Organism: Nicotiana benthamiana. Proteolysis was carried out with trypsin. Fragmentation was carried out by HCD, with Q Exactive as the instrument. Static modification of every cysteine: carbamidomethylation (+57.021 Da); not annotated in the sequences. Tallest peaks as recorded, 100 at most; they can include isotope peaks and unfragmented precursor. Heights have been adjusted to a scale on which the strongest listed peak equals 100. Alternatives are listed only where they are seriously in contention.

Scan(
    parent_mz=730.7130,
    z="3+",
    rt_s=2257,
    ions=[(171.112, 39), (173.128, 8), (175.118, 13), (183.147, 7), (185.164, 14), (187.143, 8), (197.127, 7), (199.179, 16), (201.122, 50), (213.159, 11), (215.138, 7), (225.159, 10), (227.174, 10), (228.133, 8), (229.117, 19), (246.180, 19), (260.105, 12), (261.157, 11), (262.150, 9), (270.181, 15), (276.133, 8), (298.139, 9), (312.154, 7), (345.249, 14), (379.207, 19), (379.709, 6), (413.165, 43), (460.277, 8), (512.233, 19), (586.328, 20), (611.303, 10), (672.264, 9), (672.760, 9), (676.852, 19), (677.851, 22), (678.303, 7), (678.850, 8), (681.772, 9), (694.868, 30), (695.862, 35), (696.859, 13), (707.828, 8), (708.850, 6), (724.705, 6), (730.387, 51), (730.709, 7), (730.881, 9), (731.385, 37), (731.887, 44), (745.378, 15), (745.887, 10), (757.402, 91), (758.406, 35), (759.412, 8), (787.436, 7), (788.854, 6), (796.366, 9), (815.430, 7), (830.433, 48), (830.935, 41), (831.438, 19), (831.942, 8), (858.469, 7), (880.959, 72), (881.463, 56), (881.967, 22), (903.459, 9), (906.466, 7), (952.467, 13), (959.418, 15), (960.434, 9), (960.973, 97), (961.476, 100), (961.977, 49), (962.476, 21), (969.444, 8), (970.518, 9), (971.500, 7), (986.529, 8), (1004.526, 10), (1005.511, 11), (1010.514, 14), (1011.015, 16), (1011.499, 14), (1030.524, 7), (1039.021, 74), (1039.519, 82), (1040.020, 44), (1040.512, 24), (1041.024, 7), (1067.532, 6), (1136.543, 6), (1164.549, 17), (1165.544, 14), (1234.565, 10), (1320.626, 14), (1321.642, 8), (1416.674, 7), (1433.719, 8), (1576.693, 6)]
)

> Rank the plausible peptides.
IGVCTGIFRTDNVPAEDVVK, 99%

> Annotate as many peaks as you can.
b2 (171.112), y3++ (173.128), internal VP (197.127), y2 (246.180), internal VC (260.105), internal IF (261.157), b3 (270.181), internal PAE (298.139), y3 (345.249), y7++ (379.207), y7++ 13C (379.709), internal PAED (413.165), y4 (460.277), internal PAEDV (512.233), internal PAEDVV (611.303), b13-NH3++ (708.850), precursor-H2O+++ (724.705), precursor+++ (730.709), y13++ (745.378), y7 (757.402), y7 13C (758.406), y7 13C2 (759.412), y15++ (830.433), y15++ 13C (830.935), y15++ 13C2 (831.438), y15++ 13C3 (831.942), y16++ (880.959), y16++ 13C (881.463), y16++ 13C2 (881.967), y17-NH3++ (952.467), y17++ (960.973), y17++ 13C (961.476), y17++ 13C2 (961.977), y17++ 13C3 (962.476), y9 (970.518), b9-H2O (986.529), b9 (1004.526), y18++ (1010.514), y18++ 13C (1011.015), y19++ (1039.021), y19++ 13C (1039.519), y19++ 13C2 (1040.020), y19++ 13C3 (1040.512), y10-H2O (1067.532), b13-NH3 (1416.674), b13 (1433.719)

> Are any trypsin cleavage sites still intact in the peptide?
The peptide has 1, after R9.

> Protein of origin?
Ribulose bisphosphate carboxylase/oxygenase activase 1, chloroplastic (Q40460, Nicotiana tabacum), residues 317 to 336; the same sequence is also encoded elsewhere (other genes: 2).